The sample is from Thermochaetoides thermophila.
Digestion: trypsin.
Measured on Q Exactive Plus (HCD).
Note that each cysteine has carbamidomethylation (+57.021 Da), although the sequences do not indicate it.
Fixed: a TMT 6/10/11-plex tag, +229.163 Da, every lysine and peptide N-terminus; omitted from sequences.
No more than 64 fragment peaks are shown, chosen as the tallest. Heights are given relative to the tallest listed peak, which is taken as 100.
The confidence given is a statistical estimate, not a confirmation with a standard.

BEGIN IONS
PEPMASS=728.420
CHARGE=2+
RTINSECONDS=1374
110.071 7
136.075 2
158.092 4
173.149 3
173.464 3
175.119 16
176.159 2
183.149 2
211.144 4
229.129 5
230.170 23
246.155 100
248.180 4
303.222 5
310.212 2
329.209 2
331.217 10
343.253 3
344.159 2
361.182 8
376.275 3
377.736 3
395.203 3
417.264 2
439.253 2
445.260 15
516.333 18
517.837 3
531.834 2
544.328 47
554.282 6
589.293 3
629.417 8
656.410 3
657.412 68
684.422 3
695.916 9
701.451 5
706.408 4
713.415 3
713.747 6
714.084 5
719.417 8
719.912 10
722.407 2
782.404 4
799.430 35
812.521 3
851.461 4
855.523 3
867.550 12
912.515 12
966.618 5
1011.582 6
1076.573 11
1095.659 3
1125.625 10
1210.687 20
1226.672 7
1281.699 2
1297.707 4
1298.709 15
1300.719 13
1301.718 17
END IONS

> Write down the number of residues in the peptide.
11 residues.

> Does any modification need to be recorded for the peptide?
No, none to report.

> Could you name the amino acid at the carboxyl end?
Arginine, written R.

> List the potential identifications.
TNVIPIVEDAR (almost certain)

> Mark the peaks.
246.155 -> y2, 657.412 -> b4, 544.328 -> b3, 799.430 -> y7, 230.170 -> cleaved tag, 1210.687 -> b9, 516.333 -> a3, 175.119 -> y1, 445.260 -> b2, 912.515 -> y8, 867.550 -> b6, 719.912 -> parent-NH3++, 331.217 -> b1, 1125.625 -> y10, 719.417 -> parent-H2O++, 361.182 -> y3, 629.417 -> a4, 554.282 -> internal-PIVED, 1011.582 -> y9, 229.129 -> y2-NH3, 966.618 -> b7, 303.222 -> a1, 158.092 -> y1-NH3, 211.144 -> internal-IP, 782.404 -> y7-NH3, 1095.659 -> b8, 589.293 -> y5, 344.159 -> y3-NH3, 310.212 -> internal-VIP, 439.253 -> internal-PIVE, 183.149 -> internal-IP-CO, 417.264 -> a2

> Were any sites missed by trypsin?
The peptide contains none.

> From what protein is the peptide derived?
rRNA 2'-O-methyltransferase fibrillarin (CTHT_0067980, G0SGY2, Chaetomium thermophilum), residues 201 to 211.

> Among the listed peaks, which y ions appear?
y1, y2, y3, y5, y7, y8, y9 and y10.

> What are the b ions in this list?
b1, b2, b3, b4, b6, b7, b8 and b9.